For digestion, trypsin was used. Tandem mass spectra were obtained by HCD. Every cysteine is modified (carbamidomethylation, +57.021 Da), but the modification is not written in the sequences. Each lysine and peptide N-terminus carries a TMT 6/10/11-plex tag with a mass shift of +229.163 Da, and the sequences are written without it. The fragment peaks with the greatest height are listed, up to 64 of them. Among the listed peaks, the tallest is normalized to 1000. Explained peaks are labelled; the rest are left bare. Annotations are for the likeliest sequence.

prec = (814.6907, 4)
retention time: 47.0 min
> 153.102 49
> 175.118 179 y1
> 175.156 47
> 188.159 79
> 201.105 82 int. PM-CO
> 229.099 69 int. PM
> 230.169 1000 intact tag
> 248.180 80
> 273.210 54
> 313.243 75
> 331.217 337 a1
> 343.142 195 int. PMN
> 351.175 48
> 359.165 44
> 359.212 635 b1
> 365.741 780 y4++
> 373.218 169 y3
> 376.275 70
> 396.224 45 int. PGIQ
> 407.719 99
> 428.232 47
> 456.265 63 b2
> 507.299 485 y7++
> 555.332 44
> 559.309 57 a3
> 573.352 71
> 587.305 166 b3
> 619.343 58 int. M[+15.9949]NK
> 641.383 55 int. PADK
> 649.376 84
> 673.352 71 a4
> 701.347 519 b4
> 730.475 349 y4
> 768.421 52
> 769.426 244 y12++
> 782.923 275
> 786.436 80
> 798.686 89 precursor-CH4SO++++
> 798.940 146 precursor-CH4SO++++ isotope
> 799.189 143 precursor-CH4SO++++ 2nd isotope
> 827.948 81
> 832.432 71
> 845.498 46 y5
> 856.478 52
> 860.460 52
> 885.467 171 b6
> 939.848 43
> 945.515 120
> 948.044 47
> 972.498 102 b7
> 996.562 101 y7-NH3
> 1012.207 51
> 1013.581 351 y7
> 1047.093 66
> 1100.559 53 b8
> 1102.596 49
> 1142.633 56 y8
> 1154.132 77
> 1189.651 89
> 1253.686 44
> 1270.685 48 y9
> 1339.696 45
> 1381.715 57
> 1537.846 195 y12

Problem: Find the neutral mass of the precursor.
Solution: 3254.734 Da [(m/z − 1.00728) × 4].

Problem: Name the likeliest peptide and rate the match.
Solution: EPMNLASQM[+15.9949]NKPGIQEPADKPTR
Confidence in the match: 0.99
Other possibilities: none close

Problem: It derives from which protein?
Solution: Protein SCAI (Scai, Q8C8N2, Mus musculus), residues 307 to 329.

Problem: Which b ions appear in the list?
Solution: b1, b2, b3, b4, b6, b7 and b8.

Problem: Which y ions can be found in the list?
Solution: y1, y3, y4, y5, y7, y8, y9 and y12.